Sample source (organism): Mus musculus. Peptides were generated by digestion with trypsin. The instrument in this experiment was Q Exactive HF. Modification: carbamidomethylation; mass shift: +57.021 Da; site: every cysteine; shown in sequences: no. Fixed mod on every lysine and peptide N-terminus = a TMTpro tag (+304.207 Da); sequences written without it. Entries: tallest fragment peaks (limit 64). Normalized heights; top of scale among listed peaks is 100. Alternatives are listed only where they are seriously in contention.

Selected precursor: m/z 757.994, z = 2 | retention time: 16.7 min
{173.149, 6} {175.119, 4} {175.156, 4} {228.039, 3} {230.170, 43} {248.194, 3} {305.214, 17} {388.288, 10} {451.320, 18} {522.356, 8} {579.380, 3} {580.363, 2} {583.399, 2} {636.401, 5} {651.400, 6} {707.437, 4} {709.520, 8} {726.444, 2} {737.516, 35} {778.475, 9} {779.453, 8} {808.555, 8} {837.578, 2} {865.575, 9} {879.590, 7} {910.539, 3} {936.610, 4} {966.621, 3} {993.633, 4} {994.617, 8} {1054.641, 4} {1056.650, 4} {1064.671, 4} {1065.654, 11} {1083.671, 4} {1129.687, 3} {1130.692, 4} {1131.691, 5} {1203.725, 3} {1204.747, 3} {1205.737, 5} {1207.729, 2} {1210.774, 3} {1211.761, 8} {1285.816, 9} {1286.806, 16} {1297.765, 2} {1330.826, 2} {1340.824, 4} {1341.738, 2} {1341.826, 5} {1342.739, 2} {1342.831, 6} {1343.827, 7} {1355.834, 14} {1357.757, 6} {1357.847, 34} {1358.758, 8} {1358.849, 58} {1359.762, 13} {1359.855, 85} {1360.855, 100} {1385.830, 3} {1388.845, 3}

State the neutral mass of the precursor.
From (m/z − 1.00728) × 2 we get 1513.973 Da.

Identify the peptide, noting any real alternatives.
#1 KAAGGAK (confidence 99%)

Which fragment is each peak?
305.214,intact tag
451.320,y1
522.356,y2
579.380,y3
636.401,y4
707.437,y5
709.520,a1
737.516,b1
778.475,y6
808.555,b2
879.590,b3
936.610,b4
993.633,b5
1064.671,b6